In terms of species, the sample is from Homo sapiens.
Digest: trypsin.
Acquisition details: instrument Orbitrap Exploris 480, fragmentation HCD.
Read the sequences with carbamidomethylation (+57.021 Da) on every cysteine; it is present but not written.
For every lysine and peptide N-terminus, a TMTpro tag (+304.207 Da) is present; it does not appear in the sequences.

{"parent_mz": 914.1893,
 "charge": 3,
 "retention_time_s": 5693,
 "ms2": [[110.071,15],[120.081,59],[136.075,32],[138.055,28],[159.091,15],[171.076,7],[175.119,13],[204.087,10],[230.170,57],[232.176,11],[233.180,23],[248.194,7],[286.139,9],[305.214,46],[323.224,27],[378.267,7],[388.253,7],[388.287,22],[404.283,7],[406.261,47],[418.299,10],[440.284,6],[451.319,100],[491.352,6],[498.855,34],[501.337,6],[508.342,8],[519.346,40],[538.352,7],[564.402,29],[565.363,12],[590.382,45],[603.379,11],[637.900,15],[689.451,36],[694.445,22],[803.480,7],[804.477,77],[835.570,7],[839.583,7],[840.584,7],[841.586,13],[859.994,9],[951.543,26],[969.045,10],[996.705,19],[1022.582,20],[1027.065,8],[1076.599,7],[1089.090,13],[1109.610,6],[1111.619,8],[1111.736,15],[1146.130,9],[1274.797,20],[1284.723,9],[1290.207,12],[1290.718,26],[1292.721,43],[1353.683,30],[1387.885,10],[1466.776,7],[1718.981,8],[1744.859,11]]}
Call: TIAVDFASEDIYDKIK
Conf.: almost certain, 99%
Modified residues: only the fixed ones
Precursor mass error: -2.0 ppm
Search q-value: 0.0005
Source protein: Very-long-chain 3-oxoacyl-CoA reductase (HSD17B12, Q53GQ0)
Location: 104-119
Species: Homo sapiens
Precursor neutral mass: 2739.546 Da
Stretches of unproven order: E9-D10
Annotated peaks: y_1 451.319; b_5 804.477; imm. F 120.081; b_1 406.261; cleaved tag 305.214; b_3 590.382; b_2 519.346; b_4 689.451; y_3²⁺ 498.855; imm. Y 136.075; b_10 1353.683; y_2 564.402; b_6 951.543; y_6²⁺ 694.445; b_7 1022.582; y_5 1274.797; y_3 996.705; y_5²⁺ 637.900; y_4 1111.736; b_14²⁺ 1089.090; b_13 1744.859; y_11²⁺ 969.045; y_6 1387.885; internal AVD 286.139; y_9²⁺ 859.994; y_14²⁺ 1111.619; y_9 1718.981; b_11 1466.776; a_1 378.267; a_2 491.352; b_2-H2O 501.337; b_8 1109.610